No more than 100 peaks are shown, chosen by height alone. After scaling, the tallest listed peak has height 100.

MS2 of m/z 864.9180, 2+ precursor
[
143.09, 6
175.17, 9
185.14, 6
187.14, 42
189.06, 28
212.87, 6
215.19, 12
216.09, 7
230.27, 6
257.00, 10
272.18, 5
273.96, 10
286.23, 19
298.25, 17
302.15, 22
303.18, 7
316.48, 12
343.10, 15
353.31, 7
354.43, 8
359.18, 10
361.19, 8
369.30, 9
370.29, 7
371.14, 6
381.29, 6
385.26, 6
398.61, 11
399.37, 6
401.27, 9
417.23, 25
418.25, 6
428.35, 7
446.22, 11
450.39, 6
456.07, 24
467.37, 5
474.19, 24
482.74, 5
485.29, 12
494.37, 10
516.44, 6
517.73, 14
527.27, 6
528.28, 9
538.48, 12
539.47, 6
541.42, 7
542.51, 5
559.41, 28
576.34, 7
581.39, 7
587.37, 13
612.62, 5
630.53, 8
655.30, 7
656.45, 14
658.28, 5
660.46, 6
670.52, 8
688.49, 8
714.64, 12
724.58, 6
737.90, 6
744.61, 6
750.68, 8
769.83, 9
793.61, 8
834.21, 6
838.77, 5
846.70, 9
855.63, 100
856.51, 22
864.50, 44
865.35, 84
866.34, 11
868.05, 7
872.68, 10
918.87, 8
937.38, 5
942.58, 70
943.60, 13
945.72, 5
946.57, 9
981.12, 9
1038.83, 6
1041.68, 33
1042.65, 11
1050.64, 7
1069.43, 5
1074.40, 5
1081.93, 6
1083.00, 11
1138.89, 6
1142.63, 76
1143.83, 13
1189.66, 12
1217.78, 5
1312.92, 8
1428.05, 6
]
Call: MGIDGITVSPGYAYER
Confidence in the match: 99%
Close rivals: nothing close
Share of listed intensity explained: 43%; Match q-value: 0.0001; Protein: Adenosyl-hopene transferase HpnH (hpnH, A0A1S1P3Y7); Residues: 190-205; Organism: Methylorubrum extorquens
Explained peaks: 175.17 y1, 467.37 y3, 538.48 y4, 855.63 y7, 942.58 y8, 1041.68 y9, 1142.63 y10, 1312.92 y12, 714.64 y13²⁺, 189.06 b2, 302.15 b3, 417.23 b4, 474.19 b5, 587.37 b6, 688.49 b7, 286.23 y2-H2O, 450.39 y3-NH3, 456.07 b5-H2O, 670.52 b7-H2O, 446.22 a5, 559.41 a6, 660.46 a7, 418.25 b4 isotope, 943.60 y8 isotope, 1042.65 y9 isotope

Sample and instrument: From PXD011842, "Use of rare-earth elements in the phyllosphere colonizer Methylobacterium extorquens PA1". Species sampled: Methylorubrum extorquens PA1. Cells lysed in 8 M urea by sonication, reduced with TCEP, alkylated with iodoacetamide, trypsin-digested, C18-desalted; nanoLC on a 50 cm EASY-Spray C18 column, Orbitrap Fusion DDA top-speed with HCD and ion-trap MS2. Conditions of this sample: strain: PA1; material: bacterial cells. Protease for the digest: trypsin. MS instrument: Orbitrap Fusion | fragmentation: HCD. Fragments were measured at unit resolution, so match them within 0.5 m/z.